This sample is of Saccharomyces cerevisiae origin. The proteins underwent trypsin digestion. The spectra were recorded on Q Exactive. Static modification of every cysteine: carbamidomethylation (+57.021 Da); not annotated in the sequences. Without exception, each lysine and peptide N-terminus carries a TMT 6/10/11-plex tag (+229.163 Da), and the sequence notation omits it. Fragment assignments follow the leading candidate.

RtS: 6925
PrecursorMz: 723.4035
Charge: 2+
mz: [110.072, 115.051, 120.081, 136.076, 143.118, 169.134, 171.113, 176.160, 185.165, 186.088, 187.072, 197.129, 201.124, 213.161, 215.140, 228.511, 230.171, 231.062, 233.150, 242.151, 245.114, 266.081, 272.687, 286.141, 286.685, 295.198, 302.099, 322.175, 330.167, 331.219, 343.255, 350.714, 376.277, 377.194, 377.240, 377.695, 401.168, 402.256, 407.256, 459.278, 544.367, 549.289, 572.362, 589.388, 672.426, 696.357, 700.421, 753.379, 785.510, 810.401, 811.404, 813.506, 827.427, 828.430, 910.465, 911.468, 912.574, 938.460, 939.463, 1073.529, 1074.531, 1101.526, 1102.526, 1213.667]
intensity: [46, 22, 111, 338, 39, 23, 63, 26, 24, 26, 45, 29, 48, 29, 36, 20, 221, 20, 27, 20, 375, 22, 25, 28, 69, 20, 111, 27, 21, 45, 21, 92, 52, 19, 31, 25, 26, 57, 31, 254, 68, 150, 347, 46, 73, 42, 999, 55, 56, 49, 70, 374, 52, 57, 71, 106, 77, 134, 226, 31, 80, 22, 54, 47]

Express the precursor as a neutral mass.
Subtract 1.00728 from the m/z and multiply the result by 2: 1444.792 Da.

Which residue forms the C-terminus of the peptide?
It is threonine (T).

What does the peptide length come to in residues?
Number of residues: 12.

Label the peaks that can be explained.
233.150 is y2 +LT | 331.219 is b1 +T | 402.256 is b2 +A | 459.278 is b3 +G | 572.362 is b4 +I | 700.421 is b5 +Q | 813.506 is b6 +I | 912.574 is b7 +V | 1213.667 is b10 +ADD | 215.140 is y2-H2O | 330.167 is y3-H2O | 544.367 is a4 | 672.426 is a5 | 785.510 is a6 | 242.151 is int AGI | 286.141 is int VAD | 302.099 is int ADD | 401.168 is int VADD | 230.171 is tag ion

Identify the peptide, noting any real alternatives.
TAGIQIVADDLT 0.99

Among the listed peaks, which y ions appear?
y2.

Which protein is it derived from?
Enolase 1 (ENO1, P00924), residues 313 to 324 (shared; other genes: 1).